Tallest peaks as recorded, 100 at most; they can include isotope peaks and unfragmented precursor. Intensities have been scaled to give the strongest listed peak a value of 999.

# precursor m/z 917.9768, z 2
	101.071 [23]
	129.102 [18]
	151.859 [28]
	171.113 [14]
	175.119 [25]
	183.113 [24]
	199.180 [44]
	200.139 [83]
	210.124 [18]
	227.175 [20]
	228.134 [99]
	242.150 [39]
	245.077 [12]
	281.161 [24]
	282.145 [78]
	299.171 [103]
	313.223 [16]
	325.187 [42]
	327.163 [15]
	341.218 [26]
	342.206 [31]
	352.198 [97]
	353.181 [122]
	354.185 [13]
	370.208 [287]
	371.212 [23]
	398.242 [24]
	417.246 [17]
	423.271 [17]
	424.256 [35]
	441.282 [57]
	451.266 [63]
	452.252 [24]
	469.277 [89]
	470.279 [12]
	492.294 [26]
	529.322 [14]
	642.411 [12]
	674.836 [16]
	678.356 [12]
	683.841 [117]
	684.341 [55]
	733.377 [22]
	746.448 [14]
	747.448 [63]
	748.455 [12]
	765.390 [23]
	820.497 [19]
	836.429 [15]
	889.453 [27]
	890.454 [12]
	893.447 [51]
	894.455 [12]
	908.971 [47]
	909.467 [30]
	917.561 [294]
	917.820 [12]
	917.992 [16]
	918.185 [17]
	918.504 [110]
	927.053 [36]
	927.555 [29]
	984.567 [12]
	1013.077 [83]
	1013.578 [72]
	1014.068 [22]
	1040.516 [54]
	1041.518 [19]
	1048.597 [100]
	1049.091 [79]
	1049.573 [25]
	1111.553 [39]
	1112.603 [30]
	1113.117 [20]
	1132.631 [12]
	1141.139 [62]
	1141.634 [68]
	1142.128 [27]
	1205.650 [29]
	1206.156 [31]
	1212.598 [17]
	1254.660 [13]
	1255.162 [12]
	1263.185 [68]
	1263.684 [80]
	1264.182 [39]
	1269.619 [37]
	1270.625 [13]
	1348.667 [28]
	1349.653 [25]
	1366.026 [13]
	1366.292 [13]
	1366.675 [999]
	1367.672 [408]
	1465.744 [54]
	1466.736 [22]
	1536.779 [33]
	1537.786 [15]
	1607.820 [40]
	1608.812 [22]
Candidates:
1. QVAAVPGTAFGASGEGFLR (confidence 0.99)
PTMs: none
Chemical formula: C82H127N23O25
Monoisotopic mass: 1833.9373 Da
Error: +0.9 ppm
Backbone bonds with an ion: 14 of 18
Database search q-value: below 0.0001
Species: Akkermansia muciniphila
Observed mass: 1833.939 Da
Peak identities: 101.071 a_1, 171.113 internal VA, 175.119 y_1, 200.139 a_2, 210.124 b_2-H2O, 228.134 b_2, 242.150 internal VAA, 281.161 b_3-H2O, 282.145 b_3-NH3, 299.171 b_3, 325.187 internal AVPG, 341.218 internal VAAV, 352.198 b_4-H2O, 353.181 b_4-NH3, 354.185 b_4-NH3 isotope, 370.208 b_4, 371.212 b_4 isotope, 441.282 a_5, 451.266 b_5-H2O, 452.252 b_5-NH3, 469.277 b_5, 470.279 b_5 isotope, 492.294 y_4, 674.836 y_14-H2O^2+, 678.356 y_6, 683.841 y_14^2+, 684.341 y_14^2+ isotope, 733.377 y_15^2+, 765.390 y_7, 836.429 y_8, 893.447 y_9, 894.455 y_9 isotope, 908.971 p-H2O^2+, 909.467 p-H2O^2+ isotope, 1040.516 y_10, 1041.518 y_10 isotope, 1111.553 y_11, 1212.598 y_12, 1269.619 y_13, 1270.625 y_13 isotope, 1348.667 y_14-H2O, 1349.653 y_14-NH3, 1366.675 y_14, 1367.672 y_14 isotope, 1465.744 y_15, 1466.736 y_15 isotope, 1536.779 y_16, 1537.786 y_16 isotope, 1607.820 y_17, 1608.812 y_17 isotope

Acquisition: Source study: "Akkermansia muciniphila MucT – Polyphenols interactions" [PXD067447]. The sample derives from Akkermansia muciniphila ATCC BAA-835. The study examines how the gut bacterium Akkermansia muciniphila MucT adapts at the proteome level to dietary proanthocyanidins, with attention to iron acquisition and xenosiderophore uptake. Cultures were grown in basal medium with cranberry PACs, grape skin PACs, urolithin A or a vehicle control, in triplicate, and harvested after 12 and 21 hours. Recorded for this sample: strain: MucT (ATCC BAA-835); material: cells; medium: basal medium; treatment: vehicle control; time: 21 h. Enzymatic digestion was performed using trypsin. Instrument: Orbitrap Exploris 480 (fragmentation by HCD).